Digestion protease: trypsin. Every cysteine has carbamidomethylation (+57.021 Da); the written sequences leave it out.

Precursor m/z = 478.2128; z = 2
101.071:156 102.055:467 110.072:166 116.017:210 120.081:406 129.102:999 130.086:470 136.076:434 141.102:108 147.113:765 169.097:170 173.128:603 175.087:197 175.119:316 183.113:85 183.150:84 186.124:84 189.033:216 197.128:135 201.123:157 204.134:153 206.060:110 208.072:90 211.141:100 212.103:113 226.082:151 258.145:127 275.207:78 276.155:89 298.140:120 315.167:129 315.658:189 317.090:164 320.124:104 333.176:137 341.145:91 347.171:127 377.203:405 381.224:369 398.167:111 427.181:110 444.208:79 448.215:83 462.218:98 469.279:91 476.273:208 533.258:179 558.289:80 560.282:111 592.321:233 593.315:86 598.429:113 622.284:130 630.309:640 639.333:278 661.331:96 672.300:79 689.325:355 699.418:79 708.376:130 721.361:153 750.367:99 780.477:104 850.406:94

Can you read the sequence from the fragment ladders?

Precursor (2+) at m/z 478.2128: neutral mass 954.411 Da.

y ions read from the C-terminal end; the starting point is water plus a proton (19.018):
y1 147.113: +128.095 = K
y2 276.155: +129.042 = E
y3 377.203: +101.048 = T
y4 476.273: +99.070 = V
y5 639.333: +163.060 = Y
Step from the final y ion to the whole peptide (MH+): 316.09 = a gap, not read here

From the N-terminus, the b series, with one proton (1.007) as its origin:
b1 189.033: +188.026 = C(+57.02) with the terminal +27.99
b2 317.090: +128.057 = Q

The peptide [Formyl]-CQYVTEK is the match, with a theoretical mass of 954.412 Da.

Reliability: 0.90
Matched peaks:
  101.071 imm(Q)
  102.055 imm(E)
  129.102 y1-H2O+
  130.086 y1-NH3+
  136.076 imm(Y)
  147.113 y1+
  189.033 b1+
  258.145 y2-H2O+
  276.155 y2+
  317.090 b2+
  377.203 y3+
  476.273 y4+
  639.333 y5+
  750.367 y6-NH3+